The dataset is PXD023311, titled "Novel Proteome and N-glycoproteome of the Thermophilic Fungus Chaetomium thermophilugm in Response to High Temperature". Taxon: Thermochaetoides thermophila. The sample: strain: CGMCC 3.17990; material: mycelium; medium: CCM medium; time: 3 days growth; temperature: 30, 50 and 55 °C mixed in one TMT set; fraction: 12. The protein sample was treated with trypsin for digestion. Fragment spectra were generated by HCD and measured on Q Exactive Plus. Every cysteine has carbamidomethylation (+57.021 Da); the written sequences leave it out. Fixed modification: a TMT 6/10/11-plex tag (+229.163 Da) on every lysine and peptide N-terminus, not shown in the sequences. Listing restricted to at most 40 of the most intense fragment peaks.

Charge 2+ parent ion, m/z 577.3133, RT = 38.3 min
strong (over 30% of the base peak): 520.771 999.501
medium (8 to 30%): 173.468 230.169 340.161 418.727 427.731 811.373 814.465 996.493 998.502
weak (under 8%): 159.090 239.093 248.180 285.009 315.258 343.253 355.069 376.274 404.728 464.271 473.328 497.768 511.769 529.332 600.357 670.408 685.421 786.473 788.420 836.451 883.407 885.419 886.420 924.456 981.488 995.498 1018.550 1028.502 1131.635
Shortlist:
  IWGVEWL plus a sodium ion in place of a proton (+21.982 Da), site not determined | 0.40
Fragment assignments:
mz,ion
159.09,imm. W
230.17,whole tag
315.26,a1
343.25,b1
529.33,b2
685.42,b4
811.37,y6
836.45,b5